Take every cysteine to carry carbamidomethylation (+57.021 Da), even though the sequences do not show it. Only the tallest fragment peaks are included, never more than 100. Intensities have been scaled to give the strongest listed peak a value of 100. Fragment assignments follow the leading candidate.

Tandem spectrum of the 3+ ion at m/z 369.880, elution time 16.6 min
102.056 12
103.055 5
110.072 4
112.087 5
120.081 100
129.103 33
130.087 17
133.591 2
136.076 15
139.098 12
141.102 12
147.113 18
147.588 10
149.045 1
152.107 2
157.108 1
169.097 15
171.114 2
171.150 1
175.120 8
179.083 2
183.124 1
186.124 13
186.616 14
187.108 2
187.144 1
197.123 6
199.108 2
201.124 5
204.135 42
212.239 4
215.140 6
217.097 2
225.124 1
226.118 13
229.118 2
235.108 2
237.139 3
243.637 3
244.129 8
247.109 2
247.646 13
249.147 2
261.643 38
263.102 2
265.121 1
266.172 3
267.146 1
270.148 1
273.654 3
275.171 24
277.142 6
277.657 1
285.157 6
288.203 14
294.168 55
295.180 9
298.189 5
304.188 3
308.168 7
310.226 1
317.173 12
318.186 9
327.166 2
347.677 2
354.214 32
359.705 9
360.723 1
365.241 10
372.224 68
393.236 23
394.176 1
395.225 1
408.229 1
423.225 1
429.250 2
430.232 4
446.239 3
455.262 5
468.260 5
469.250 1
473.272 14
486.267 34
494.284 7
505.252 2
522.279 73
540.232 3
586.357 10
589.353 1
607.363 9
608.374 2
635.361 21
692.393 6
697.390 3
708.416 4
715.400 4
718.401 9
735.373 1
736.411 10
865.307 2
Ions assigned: 147.113 is y1; 204.135 is y2; 275.171 is y3; 372.224 is y4; 186.616 is y4++; 473.272 is y5; 237.139 is y5++; 586.357 is y6; 715.400 is y7; 294.168 is b2; 147.588 is b2++; 393.236 is b3; 197.123 is b3++; 522.279 is b4; 261.643 is b4++; 635.361 is b5; 318.186 is b5++; 736.411 is b6; 129.103 is y1-H2O; 130.087 is y1-NH3; 186.124 is y2-H2O; 187.108 is y2-NH3; 354.214 is y4-H2O; 455.262 is y5-H2O; 697.390 is y7-H2O; 277.142 is b2-NH3; 505.252 is b4-NH3; 718.401 is b6-H2O; 359.705 is b6-H2O++; 408.229 is b7-H2O++; 266.172 is a2; 365.241 is a3; 494.284 is a4; 708.416 is a6; 141.102 is int. PA-CO; 169.097 is int. PA; 171.114 is int. TP-CO; 187.144 is int. LT-CO; 199.108 is int. TP; 201.124 is int. VE-CO; 215.140 is int. LT; 226.118 is int. PAG; 229.118 is int. VE; 270.148 is int. TPA; 327.166 is int. TPAG; 102.056 is Imm-E; 110.072 is Imm-H; 112.087 is Imm-R-NH3
Best match: RHVELTPAGK, 99%
Elemental formula: C48H82N16O14
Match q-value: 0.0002
Protein match: Transcriptional regulator, LysR family (CD630_36390, Q181P0)
Position in protein: 53-62
Protein's organism: Clostridioides difficile
Measured neutral mass: 1106.618 Da
Order taken from the database: R1-H2

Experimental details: The analysed material came from Clostridioides difficile 630. Experimental condition: strain: 630; material: spores; extract: total spore proteins, urea 8 M. Digestion protease: trypsin. MS instrument: Q Exactive HF | fragmentation: HCD.